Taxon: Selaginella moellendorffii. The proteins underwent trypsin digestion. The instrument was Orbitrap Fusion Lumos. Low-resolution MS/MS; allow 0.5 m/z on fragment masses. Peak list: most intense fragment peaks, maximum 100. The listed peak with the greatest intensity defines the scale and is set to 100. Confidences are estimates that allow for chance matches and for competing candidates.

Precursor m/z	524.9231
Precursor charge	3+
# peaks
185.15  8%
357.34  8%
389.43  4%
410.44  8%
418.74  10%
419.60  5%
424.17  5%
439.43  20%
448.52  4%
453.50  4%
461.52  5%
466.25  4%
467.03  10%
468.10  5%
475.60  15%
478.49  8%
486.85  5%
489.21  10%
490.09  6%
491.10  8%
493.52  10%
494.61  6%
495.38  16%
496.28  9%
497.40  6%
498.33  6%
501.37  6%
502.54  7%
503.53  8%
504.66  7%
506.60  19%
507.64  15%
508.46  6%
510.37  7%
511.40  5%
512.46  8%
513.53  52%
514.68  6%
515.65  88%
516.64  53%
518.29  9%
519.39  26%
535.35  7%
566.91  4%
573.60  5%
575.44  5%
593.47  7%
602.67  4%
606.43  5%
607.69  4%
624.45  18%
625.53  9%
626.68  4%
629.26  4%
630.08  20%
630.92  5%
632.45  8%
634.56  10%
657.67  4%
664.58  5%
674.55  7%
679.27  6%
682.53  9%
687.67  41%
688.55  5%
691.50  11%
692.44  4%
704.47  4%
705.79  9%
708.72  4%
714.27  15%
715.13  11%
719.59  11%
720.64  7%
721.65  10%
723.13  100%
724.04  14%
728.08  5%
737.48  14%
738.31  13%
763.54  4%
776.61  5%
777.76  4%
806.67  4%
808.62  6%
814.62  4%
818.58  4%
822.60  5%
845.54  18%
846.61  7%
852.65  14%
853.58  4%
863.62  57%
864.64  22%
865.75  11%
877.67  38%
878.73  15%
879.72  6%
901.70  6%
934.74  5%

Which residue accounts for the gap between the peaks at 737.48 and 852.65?
The match is aspartate (D): gap 115.17, residue mass 115.03.

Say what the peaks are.
495.38: y(4), 624.45: y(5) +E, 737.48: y(6) +L, 852.65: y(7) +D, 630.08: y(10)(2+) +YDK, 687.67: y(11)(2+) +D, 723.13: y(12)(2+) +A, 593.47: b(5), 721.65: b(6) +K, 418.74: b(7)(2+) +D, 475.60: b(8)(2+) +L, 714.27: b(12)(2+) or y(12)-H2O(2+), 519.39: precursor-H2O(3+), 625.53: y(5)+i, 853.58: y(7)+i

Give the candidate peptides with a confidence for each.
KADYDKDLEAYNK, 99%

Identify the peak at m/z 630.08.
Identity of m/z 630.08: y(10)(2+) - the last 10 residues (YDKDLEAYNK), charge 2+.

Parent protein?
HMG box domain-containing protein (SELMODRAFT_75453, D8QNW7), residues 94 to 106; the same sequence is also encoded elsewhere (other genes: 1).

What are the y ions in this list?
y4, y5, y6, y7, y10, y11 and y12.

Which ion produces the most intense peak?
Assignment for m/z 723.13: y(12)(2+), i.e. the last 12 residues (ADYDKDLEAYNK), charge 2+.